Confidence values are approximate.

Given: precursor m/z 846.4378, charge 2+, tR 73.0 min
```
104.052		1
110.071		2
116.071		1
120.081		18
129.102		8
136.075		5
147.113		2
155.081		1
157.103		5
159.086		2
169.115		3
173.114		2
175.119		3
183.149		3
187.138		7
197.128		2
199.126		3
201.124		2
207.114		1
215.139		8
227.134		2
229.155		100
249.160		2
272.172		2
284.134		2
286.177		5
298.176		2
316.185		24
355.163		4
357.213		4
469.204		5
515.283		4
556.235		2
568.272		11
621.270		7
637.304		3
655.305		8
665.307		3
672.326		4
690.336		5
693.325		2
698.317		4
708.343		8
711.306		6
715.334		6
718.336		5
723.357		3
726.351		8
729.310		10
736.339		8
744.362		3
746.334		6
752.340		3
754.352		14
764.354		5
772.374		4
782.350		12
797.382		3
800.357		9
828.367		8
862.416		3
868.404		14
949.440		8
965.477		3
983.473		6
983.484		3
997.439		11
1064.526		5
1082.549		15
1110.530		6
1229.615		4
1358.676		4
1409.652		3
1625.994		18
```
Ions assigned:
229.155: y2 +PL
316.185: y3 +S
215.139: b2 +TL
286.177: b3 +A
357.213: b4 +A
515.283: b6 +AS
983.484: b10
1082.549: b11 +V
1229.615: b12 +F
298.176: y3-18
197.128: b2-18
965.477: b10-18
1358.676: b13-18
355.163: internal PEQ
469.204: internal PEQN
568.272: internal PEQNV
120.081: immonium F
Candidate sequences:
#1 TLAAASPEQNVFFSPL [99%]
Modified residues: none | Formula: C78H118N18O24 | Calculated mass: 1690.8566 Da | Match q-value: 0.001 | Cleavage: one end was not made by the enzyme

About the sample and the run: The peptides come from proteins digested with trypsin.